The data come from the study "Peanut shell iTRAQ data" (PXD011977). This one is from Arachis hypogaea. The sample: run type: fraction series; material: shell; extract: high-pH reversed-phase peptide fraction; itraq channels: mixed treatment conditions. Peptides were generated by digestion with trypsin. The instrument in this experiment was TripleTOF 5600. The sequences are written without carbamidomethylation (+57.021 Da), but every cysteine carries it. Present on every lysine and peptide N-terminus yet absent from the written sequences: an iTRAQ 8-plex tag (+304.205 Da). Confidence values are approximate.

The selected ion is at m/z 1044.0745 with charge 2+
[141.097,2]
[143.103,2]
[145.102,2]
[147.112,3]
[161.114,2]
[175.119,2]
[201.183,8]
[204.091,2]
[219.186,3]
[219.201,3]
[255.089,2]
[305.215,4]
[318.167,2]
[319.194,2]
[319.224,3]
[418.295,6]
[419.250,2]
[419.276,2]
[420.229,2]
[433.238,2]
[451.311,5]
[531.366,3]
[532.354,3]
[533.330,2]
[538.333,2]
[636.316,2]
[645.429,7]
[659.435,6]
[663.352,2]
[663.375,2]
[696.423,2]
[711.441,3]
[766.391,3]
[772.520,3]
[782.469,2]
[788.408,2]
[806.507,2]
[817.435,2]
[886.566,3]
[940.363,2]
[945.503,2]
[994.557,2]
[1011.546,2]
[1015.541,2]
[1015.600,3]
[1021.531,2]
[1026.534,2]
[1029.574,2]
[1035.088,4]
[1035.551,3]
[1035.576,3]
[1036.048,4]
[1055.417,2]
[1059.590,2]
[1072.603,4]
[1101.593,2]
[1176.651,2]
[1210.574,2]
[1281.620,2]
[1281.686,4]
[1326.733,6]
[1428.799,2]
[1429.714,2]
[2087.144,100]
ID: LLQFPSADEAPYK
Chance of being right: 90%
Elemental formula: C83[13C]14H151N21[15N]2O27 | Calculated mass: 2086.1560 Da | Precursor error: -10.3 ppm | Share of listed intensity explained: 49% | Bond coverage: 8 of 12 | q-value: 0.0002 | Residues the ladder does not order: L2-Q3, P5-A7, P11-Y12
Fragment assignments: 451.311: y1 +K, 711.441: y3 +PY, 782.469: y4 +A, 1026.534: y6 +DE, 418.295: b1 +L, 659.435: b3 +LQ, 806.507: b4 +F, 1176.651: b8, 1035.088: precursor-H2O++, 1035.576: precursor-NH3++, 2087.144: precursor